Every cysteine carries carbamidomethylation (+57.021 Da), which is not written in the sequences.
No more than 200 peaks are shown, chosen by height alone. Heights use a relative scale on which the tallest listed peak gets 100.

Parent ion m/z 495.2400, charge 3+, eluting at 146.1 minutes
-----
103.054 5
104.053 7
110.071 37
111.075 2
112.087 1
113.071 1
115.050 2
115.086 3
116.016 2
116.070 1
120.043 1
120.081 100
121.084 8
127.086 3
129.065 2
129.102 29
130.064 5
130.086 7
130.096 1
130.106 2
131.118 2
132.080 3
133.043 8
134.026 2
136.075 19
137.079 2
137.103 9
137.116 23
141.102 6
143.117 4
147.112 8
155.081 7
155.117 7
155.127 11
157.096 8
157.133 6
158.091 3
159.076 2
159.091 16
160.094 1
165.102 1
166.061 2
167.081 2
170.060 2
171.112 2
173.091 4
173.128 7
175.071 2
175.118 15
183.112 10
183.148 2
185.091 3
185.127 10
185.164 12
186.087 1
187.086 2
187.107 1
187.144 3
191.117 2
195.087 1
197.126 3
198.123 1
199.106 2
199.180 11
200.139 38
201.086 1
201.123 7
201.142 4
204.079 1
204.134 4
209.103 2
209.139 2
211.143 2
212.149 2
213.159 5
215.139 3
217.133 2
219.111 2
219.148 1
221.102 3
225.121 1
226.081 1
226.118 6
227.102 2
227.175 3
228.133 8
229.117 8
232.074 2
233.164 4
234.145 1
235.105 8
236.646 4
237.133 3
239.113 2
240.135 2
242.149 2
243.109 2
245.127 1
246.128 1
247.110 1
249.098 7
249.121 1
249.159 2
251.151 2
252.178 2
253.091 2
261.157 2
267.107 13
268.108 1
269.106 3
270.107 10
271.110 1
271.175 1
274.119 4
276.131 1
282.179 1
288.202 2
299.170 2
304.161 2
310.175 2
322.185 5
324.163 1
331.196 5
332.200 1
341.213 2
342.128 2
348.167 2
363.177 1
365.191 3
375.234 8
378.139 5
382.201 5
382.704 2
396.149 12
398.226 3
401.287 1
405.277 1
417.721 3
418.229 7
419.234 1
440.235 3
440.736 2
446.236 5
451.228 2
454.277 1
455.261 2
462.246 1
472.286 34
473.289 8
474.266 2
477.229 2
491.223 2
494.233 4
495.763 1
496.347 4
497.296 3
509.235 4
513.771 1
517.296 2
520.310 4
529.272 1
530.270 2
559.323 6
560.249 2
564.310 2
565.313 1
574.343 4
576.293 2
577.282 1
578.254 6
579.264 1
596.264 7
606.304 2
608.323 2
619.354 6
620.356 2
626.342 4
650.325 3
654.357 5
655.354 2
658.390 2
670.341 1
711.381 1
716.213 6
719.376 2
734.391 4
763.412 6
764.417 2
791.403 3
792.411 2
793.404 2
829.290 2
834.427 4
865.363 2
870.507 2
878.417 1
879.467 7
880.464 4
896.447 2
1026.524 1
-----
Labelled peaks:
| m/z | ion |
|---|---|
| 175.118 | y1 |
| 288.202 | y2 |
| 375.234 | y3 |
| 472.286 | y4 |
| 236.646 | y4^2 |
| 619.354 | y5 |
| 791.403 | y7 |
| 267.107 | b2 |
| 396.149 | b3 |
| 509.235 | b4 |
| 596.264 | b5 |
| 865.363 | b8 |
| 158.091 | y1-NH3 |
| 271.175 | y2-NH3 |
| 454.277 | y4-H2O |
| 455.261 | y4-NH3 |
| 228.133 | y4-NH3^2 |
| 249.098 | b2-H2O |
| 378.139 | b3-H2O |
| 491.223 | b4-H2O |
| 578.254 | b5-H2O |
| 239.113 | a2 |
| 270.107 | int. PGD |
| 110.071 | imm(H) |
| 112.087 | imm(R-NH3) |
| 120.081 | imm(F) |
| 111.075 | imm(H) M+1 |
| 121.084 | imm(F) M+1 |
| 268.108 | b2 M+1 |
| 271.110 | int. PGD M+1 |
| 473.289 | y4 M+1 |
| 620.356 | y5 M+1 |
| 792.411 | y7 M+1 |
Top hit: EHQ[+0.9840]ISPGDFPSLR [90%]
Mods: deamidation on Q3; Theoretical neutral mass: 1482.7103 Da; Mass error: -8.2 ppm; Backbone bonds with an ion: 10 of 12; Protein match: EH domain-containing protein 1 (EHD1, Q9H4M9); Residues: 345-357; Protein's organism: Homo sapiens; Precursor neutral mass: 1482.698 Da

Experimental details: Material from Homo sapiens was analysed. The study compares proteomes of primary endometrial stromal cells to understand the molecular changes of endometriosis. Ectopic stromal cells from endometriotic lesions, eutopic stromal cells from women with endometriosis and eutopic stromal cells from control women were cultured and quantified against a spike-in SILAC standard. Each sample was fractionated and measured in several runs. Sample conditions: method: SILAC spike-in standard, Q Exactive LC-MS/MS. The enzyme used for digestion was trypsin. Peptide fragmentation: HCD.